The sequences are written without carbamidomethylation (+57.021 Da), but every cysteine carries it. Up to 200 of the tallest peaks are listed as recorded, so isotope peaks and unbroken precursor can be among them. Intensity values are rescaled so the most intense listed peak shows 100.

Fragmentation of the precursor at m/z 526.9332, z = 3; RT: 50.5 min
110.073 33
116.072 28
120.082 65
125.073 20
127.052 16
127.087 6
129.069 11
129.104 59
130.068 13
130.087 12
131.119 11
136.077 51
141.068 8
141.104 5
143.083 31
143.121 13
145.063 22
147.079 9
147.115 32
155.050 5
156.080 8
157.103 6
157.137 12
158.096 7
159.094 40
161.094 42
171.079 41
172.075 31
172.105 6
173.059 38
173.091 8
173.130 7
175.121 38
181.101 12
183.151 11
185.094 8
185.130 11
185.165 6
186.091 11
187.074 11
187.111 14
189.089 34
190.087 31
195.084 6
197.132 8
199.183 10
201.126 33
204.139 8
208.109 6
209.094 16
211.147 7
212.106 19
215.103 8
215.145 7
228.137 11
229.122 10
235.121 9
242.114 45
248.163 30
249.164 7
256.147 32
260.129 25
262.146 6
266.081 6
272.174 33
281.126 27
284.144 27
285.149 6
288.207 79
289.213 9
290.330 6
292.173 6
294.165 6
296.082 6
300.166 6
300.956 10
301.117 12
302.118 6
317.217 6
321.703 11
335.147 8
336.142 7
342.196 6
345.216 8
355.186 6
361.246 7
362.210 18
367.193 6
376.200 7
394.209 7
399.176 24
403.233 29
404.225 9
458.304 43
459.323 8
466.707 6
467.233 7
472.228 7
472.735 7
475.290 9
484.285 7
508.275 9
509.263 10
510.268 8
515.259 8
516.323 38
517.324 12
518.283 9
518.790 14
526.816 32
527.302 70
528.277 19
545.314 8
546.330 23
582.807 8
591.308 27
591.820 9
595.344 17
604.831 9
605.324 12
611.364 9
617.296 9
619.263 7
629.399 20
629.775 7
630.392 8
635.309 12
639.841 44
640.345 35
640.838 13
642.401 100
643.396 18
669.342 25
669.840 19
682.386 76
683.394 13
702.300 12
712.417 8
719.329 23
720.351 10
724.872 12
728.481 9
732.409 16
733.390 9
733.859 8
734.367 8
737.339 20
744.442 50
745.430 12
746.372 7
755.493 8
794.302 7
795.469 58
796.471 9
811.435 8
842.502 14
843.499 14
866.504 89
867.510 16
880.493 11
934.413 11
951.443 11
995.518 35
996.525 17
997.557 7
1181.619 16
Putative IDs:
1. DGQPWDMYKPLTK - 99%
PTMs: none
Molecular formula: C72H107N17O21S
Theoretical neutral mass: 1577.7548 Da
Bond coverage: 9 of 12
Measured neutral mass: 1577.778 Da
Cleavage: one end was not made by the enzyme
Explained peaks: y1-H2O (129.104), imm(Y) (136.077), y10++ (639.841), y4 (458.304), imm(W) (159.094), b2 (173.059), y10++ iso1 (640.345), y8 (995.518), y1 (147.115), y2 (248.163), y2-NH3++ (116.072), y9++ (591.308), a2 (145.063), y8 iso1 (996.525), y9 (1181.619), b3 (301.117), y1-NH3 (130.087), y7 (880.493), y9-NH3++ (582.807), y3 (361.246), y2 iso1 (249.164), b2-H2O (155.050)

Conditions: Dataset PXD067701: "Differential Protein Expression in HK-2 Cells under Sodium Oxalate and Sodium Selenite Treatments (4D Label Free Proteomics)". The sample analysed here came from Homo sapiens. Digest: trypsin. MS instrument: Q Exactive | fragmentation: HCD.